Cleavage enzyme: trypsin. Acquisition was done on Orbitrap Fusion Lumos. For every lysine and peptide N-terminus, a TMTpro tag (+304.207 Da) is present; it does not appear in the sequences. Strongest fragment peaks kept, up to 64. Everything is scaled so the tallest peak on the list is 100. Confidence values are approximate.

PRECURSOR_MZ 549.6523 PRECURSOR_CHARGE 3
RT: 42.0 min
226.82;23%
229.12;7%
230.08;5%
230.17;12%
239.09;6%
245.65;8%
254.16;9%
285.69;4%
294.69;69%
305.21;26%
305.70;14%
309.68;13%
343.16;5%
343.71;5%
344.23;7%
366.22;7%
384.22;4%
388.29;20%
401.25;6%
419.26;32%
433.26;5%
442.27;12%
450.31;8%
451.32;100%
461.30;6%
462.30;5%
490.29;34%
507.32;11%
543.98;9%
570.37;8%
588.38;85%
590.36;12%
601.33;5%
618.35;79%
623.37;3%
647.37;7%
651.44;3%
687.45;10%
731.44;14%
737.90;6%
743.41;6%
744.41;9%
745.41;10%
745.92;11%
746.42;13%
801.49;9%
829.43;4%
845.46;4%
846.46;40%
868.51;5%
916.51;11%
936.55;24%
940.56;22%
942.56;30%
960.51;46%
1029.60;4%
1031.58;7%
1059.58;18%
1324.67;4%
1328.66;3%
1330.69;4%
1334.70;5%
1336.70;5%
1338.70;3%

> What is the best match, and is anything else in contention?
NAQLDNVHK, probability 0.99

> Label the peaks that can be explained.
451.32: y1, 588.38: y2, 294.69: y2^2, 687.45: y3, 344.23: y3^2, 801.49: y4, 401.25: y4^2, 916.51: y5, 1029.60: y6, 419.26: b1, 490.29: b2, 618.35: b3, 731.44: b4, 846.46: b5, 960.51: b6, 1059.58: b7, 570.37: y2-H2O, 601.33: b3-NH3, 829.43: b5-NH3, 462.30: a2, 590.36: a3, 1031.58: a7, 543.98: prec-NH3^3, 229.12: internal-LD, 230.08: internal-DN, 343.16: internal-LDN, 305.21: intact tag

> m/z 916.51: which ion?
The annotation at m/z 916.51 is y5, which stands for the last 5 residues (DNVHK), charge 1+.

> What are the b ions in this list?
b1, b2, b3, b4, b5, b6 and b7.

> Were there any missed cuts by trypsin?
No missed cleavages.

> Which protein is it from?
Fused isobutyryl-CoA mutase (icmF, Q6MLZ8), residues 1014 to 1022.